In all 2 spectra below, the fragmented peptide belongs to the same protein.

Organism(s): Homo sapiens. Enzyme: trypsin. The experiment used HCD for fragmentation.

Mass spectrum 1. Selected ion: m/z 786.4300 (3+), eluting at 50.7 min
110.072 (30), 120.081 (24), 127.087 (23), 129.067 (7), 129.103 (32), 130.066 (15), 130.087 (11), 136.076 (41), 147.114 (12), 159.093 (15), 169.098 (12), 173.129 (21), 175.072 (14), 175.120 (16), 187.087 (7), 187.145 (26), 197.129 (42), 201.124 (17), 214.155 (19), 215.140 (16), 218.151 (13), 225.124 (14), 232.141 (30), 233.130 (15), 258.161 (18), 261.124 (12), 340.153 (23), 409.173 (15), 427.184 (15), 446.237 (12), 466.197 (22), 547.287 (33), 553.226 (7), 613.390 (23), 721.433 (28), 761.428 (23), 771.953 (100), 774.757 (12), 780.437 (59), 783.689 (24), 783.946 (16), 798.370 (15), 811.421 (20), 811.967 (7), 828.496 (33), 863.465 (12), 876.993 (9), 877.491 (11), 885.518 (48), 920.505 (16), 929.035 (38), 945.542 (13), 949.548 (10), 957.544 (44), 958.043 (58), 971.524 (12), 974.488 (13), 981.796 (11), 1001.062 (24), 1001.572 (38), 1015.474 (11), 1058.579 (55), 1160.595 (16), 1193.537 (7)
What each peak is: 175.120 y1+; 187.145 internal-LT-CO; 197.129 internal-LT-H2O; 214.155 a2+; 215.140 internal-LT; 225.124 b2-NH3+; 340.153 b3-NH3+; 427.184 b4-NH3+; 613.390 y10++; 721.433 y12++; 771.953 y13++; 780.437 prec-H2O+++; 798.370 b8-NH3+; 828.496 y14++; 885.518 y15++; 929.035 y16++; 957.544 y17++; 958.043 y17++ isotope; 1001.062 y18++; 1058.579 y19++
Putative peptide: QIDSGSNLTTDLIVQRIITNR, 0.99

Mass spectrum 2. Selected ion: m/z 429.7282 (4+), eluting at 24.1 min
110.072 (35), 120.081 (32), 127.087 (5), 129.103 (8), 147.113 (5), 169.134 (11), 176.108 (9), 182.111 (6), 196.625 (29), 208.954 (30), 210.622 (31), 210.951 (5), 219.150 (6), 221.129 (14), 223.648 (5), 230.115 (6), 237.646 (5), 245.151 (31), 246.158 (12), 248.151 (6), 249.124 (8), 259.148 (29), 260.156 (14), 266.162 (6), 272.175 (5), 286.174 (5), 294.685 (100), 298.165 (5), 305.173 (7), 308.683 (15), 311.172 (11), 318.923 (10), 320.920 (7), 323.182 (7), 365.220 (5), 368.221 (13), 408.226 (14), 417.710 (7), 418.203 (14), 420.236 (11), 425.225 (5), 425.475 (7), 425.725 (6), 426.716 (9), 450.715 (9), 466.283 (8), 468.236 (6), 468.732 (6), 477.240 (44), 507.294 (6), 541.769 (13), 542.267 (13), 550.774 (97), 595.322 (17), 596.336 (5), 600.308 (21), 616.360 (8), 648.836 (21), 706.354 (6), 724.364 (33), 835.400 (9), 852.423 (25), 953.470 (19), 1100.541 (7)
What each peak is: 110.072 imm(H); 120.081 imm(F); 129.103 y1-H2O+; 147.113 y1+; 210.622 b4++; 221.129 internal-FT-CO; 230.115 internal-TQ; 248.151 b2-H2O+; 249.124 internal-FT; 259.148 b5++; 266.162 b2+; 298.165 y4++; 305.173 b3-H2O+; 308.683 b6++; 323.182 b3+; 417.710 y6-H2O++; 418.203 y6-NH3++; 420.236 b4+; 425.225 prec-H2O++++; 425.475 prec-NH3++++; 425.725 prec-NH3++++ isotope; 426.716 y6++; 466.283 y3+; 468.236 y7-H2O++; 477.240 y7++; 541.769 y8-H2O++; 542.267 y8-H2O++ isotope; 550.774 y8++; 595.322 y4+; 600.308 y9++; 616.360 b6+; 648.836 y10++; 706.354 y5-H2O+; 724.364 y5+; 835.400 y6-NH3+; 852.423 y6+; 953.470 y7+; 1100.541 y8+
Putative peptide: HKGPPVFTQEERYK, 0.99

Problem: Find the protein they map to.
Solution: Ethanolamine-phosphate cytidylyltransferase (PCYT2, Q99447).

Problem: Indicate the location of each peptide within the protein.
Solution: HKGPPVFTQEERYK (65-78), QIDSGSNLTTDLIVQRIITNR (333-353).

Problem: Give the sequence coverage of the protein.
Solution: 35 of 389 residues; coverage 9%.